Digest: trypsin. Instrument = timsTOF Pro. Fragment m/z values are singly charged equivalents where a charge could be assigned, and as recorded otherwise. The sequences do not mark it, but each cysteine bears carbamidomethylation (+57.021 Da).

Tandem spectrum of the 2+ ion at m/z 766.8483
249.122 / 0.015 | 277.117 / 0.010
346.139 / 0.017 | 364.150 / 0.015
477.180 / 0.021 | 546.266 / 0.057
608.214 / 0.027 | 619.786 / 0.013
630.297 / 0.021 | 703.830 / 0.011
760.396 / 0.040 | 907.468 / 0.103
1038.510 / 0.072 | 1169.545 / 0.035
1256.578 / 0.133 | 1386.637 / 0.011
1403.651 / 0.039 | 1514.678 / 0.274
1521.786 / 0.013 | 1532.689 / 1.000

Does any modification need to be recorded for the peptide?
Yes. To be listed: hydroxyisobutyrylation on K7.

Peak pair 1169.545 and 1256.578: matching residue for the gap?
With a residue mass of 87.032, serine (S) matches the gap of 87.033.

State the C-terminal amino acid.
K, lysine.

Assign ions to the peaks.
546.266 y4, 760.396 y5 +K(hib), 907.468 y6 +F, 1038.510 y7 +M, 1169.545 y8 +M, 1256.578 y9 +S, 1403.651 y10 +F, 277.117 b2 +EF, 364.150 b3 +S, 619.786 y9-H2O²⁺, 1386.637 y10-NH3, 346.139 b3-H2O, 477.180 b4-H2O, 608.214 b5-H2O, 249.122 a2, 1532.689 p

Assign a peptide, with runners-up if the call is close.
EFSMMFK(hib)HFDK (0.90)